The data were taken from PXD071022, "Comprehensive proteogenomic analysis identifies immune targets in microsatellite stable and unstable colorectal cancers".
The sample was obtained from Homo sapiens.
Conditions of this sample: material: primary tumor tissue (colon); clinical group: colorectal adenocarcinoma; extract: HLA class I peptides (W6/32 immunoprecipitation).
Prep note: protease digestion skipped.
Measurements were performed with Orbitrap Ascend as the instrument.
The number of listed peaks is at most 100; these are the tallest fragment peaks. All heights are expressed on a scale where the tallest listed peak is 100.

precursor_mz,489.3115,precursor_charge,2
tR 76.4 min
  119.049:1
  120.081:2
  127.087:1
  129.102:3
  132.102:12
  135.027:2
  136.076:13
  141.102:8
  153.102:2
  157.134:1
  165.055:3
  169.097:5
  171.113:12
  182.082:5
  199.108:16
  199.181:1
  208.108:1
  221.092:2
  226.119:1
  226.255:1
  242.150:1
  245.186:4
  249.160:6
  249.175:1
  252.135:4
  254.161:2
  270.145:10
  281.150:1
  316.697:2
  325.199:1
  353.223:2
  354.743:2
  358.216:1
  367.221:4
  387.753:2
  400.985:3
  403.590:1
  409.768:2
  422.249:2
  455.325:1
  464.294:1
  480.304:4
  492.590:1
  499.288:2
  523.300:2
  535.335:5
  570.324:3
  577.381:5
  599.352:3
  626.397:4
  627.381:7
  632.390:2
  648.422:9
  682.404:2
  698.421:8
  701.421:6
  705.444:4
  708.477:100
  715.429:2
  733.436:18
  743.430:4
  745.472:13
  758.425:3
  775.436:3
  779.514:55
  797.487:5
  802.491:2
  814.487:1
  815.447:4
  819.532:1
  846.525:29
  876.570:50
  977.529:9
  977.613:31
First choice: TPAPRPLLL - 0.99
Theoretical neutral mass: 976.6070 Da
Precursor mass error: +1.5 ppm
Matched intensity: 71%
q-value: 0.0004
Neutral mass: 976.608 Da
Labelled peaks: 132.102 (y1) | 245.186 (y2) | 455.325 (y4) | 708.477 (y6) | 354.743 (y6²⁺) | 779.514 (y7) | 876.570 (y8) | 199.108 (b2) | 270.145 (b3) | 523.300 (b5) | 733.436 (b7) | 367.221 (b7²⁺) | 846.525 (b8) | 252.135 (b3-H2O) | 715.429 (b7-H2O) | 358.216 (b7-H2O²⁺) | 171.113 (a2) | 242.150 (a3) | 705.444 (a7) | 480.304 (precursor-H2O²⁺) | 977.613 (precursor) | 141.102 (PA-CO internal) | 169.097 (PA internal) | 254.161 (PR internal) | 325.199 (APR internal) | 422.249 (PAPR internal) | 577.381 (PRPLL internal) | 632.390 (PAPRPL internal)